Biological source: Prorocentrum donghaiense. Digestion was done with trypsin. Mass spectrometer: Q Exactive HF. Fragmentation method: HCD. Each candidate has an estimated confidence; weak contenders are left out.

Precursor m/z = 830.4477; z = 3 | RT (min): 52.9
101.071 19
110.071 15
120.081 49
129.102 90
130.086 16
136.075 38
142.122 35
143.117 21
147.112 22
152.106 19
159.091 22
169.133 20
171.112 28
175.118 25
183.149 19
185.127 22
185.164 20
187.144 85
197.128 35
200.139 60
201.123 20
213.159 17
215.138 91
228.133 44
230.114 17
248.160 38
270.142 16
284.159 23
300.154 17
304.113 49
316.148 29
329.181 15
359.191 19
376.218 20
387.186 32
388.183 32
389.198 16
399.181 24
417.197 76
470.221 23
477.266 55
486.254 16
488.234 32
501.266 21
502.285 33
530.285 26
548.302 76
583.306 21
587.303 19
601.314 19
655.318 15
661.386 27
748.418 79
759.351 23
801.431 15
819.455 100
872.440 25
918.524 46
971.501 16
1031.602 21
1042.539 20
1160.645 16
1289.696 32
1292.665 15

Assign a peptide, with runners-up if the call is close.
{"LSSDIAVSEGKIEELVASIATQTK": 0.99}

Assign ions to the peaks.
147.112 -> y1; 248.160 -> y2; 376.218 -> y3; 477.266 -> y4; 548.302 -> y5; 661.386 -> y6; 748.418 -> y7; 819.455 -> y8; 918.524 -> y9; 1031.602 -> y10; 1160.645 -> y11; 1289.696 -> y12; 201.123 -> b2; 587.303 -> b6; 129.102 -> y1-H2O; 130.086 -> y1-NH3; 359.191 -> y3-NH3; 270.142 -> b3-H2O; 300.154 -> internal-DIA; 316.148 -> internal-SDI; 387.186 -> internal-SDIA; 101.071 -> immonium Q

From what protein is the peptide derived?
Uncharacterized protein (PCOR1329_LOCUS79703, A0ABN9XTJ8, Prorocentrum cordatum), residues 107 to 130.

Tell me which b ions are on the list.
b2 and b6.

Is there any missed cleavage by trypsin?
Yes, 1; the enzyme did not cut after K11.